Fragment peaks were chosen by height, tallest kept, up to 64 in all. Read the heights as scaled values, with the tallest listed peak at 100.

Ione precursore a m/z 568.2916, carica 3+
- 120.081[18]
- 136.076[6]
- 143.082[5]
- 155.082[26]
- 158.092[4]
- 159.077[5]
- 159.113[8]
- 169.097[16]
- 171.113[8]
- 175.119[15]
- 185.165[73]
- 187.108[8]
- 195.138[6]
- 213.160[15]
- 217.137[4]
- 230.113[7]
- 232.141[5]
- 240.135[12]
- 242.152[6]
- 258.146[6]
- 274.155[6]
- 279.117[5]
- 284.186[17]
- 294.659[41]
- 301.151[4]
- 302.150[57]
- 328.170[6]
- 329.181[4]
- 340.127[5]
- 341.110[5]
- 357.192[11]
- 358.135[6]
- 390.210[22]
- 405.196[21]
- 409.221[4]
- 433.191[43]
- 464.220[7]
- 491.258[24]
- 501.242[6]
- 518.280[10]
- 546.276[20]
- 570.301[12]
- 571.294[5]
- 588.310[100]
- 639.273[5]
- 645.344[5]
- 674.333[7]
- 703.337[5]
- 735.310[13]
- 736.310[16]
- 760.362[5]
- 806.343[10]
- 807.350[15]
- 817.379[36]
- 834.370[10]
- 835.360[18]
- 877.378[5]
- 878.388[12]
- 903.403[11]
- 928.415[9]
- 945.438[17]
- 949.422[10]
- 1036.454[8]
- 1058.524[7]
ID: VIPGFMIQGGDPTGTGR
Chance of being right: 99%
Mods: none
Molecular formula: C74H119N21O23S
Monoisotopic mass: 1701.8508 Da
Precursor mass error: +1.2 ppm
Bonds covered: 11 of 16
Precursor neutral mass: 1701.853 Da
Order not shown by the fragments: V1-I2, P3-M6, G14-T15
Peak identities:
| m/z | ion |
|---|---|
| 120.081 | immonium F |
| 155.082 | PG internal |
| 158.092 | y1-NH3 |
| 159.077 | TG internal |
| 175.119 | y1 |
| 185.165 | a2 |
| 213.160 | b2 |
| 232.141 | y2 |
| 242.152 | IQ internal |
| 279.117 | FM internal |
| 294.659 | y6^2 |
| 302.150 | PGF internal |
| 358.135 | QGGD internal |
| 390.210 | y4 |
| 433.191 | PGFM internal |
| 464.220 | y10-H2O^2 |
| 491.258 | y5 |
| 546.276 | PGFMI internal |
| 570.301 | y6-H2O |
| 588.310 | y6 |
| 645.344 | b6 |
| 674.333 | PGFMIQ internal |
| 703.337 | y7 |
| 760.362 | y8 |
| 817.379 | y9 |
| 928.415 | y10-NH3 |
| 945.438 | y10 |
| 1058.524 | y11 |
Likely also present: VSAAAGDC[+57.0215]EVR/2 at m/z 567.76, with b2 187.108, b3 258.146, b4 329.181, y6 735.310, y7 806.343, y8 877.378

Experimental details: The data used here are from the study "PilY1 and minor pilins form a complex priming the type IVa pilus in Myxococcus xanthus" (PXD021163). Source organism: Myxococcus xanthus DK 1622. For digestion, trypsin was used. What were the spectra measured on? Q Exactive.